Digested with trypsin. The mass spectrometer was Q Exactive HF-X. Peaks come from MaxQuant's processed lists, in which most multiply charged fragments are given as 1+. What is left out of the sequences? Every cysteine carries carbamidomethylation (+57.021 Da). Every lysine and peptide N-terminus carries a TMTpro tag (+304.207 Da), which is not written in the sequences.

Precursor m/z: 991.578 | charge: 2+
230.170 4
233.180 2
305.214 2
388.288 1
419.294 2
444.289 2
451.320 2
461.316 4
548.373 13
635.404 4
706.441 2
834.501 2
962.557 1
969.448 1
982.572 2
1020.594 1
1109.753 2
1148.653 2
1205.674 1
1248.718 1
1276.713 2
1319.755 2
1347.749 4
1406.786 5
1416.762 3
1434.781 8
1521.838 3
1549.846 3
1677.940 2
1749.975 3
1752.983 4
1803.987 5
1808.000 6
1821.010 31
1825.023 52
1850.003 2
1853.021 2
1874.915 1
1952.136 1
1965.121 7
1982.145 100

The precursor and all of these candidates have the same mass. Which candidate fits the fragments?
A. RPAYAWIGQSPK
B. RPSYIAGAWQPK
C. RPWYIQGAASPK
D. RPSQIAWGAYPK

Select C (RPWYIQGAASPK). Matches among the b and y ions: 7 for A, 5 for B, 14 for C and 5 for D.

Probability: 99%
Ion assignments:
cleaved tag: 305.214
y1+: 451.320
b1+: 461.316
y2+: 548.373
y3+: 635.404
y4+: 706.441
y6+: 834.501
y7+: 962.557
precursor-H2O++: 982.572
b5+: 1020.594
b6+: 1148.653
b7+: 1205.674
a8+: 1248.718
b8+: 1276.713
a9+: 1319.755
b9+: 1347.749
y10-H2O+: 1406.786
b10-H2O+: 1416.762
b10+: 1434.781
y11+: 1521.838
precursor+: 1982.145